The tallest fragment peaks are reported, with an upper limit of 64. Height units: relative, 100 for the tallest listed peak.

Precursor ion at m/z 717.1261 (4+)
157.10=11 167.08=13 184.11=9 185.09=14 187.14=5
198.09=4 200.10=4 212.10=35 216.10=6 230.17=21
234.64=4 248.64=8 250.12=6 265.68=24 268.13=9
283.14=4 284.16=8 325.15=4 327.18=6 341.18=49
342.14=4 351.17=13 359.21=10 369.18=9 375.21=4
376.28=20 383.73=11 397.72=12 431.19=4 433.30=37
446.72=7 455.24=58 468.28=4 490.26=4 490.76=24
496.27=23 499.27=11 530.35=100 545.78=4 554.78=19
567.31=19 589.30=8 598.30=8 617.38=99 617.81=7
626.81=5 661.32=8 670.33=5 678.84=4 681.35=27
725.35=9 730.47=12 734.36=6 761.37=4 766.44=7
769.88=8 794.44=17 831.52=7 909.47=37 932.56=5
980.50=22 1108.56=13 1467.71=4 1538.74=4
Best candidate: (+229.16)-EHANIDAQSGSQAPNPSTTISPGK(+229.16) (99%)
Modified residues: a TMT 6/10/11-plex tag on the N-terminus and a TMT 6/10/11-plex tag on K24
Chemical formula: C115[13C]8H199N33[15N]2O43
Calculated mass: 2864.4670 Da
Error: +2.9 ppm
Bond coverage: 20 of 23
Protein: NAD-dependent protein deacetylase sirtuin-2 (Sirt2, Q8VDQ8)
Order taken from the database: P14-S17
Identified fragments:
157.10=11[int PS-28] 167.08=13[int PS-18] 184.11=9[int PN-28] 185.09=14[int PS] 187.14=5[?]
198.09=4[int QS-18] 200.10=4[int AQ] 212.10=35[int PN] 216.10=6[int QS] 230.17=21[cleaved tag]
234.64=4[?] 248.64=8[b2^2] 250.12=6[?] 265.68=24[y3^2] 268.13=9[?]
283.14=4[int APN] 284.16=8[b3^2] 325.15=4[?] 327.18=6[?] 341.18=49[b4^2]
342.14=4[?] 351.17=13[?] 359.21=10[b1] 369.18=9[?] 375.21=4[?]
376.28=20[y1] 383.73=11[?] 397.72=12[b5^2] 431.19=4[?] 433.30=37[y2]
446.72=7[b6-17^2] 455.24=58[b6^2] 468.28=4[a2] 490.26=4[?] 490.76=24[b7^2]
496.27=23[b2] 499.27=11[?] 530.35=100[y3] 545.78=4[b8-18^2] 554.78=19[b8^2]
567.31=19[b3] 589.30=8[b9-18^2] 598.30=8[b9^2] 617.38=99[y4] 617.81=7[b10-18^2]
626.81=5[b10^2] 661.32=8[b11-18^2] 670.33=5[b11^2] 678.84=4[?] 681.35=27[b4]
725.35=9[b12-18^2] 730.47=12[y5] 734.36=6[b12^2] 761.37=4[b13-17^2] 766.44=7[a5]
769.88=8[b13^2] 794.44=17[b5] 831.52=7[y6] 909.47=37[b6] 932.56=5[y7]
980.50=22[b7] 1108.56=13[b8] 1467.71=4[b12] 1538.74=4[b13]

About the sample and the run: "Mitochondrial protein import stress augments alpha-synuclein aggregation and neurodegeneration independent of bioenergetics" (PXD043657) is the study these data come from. Sample organism: Mus musculus. The sample: material: spinal cord, Triton X-100 insoluble fraction; extract: 0.5% Triton X-100 insoluble fraction. The protease used was trypsin. Analysis was carried out on Orbitrap Fusion Lumos.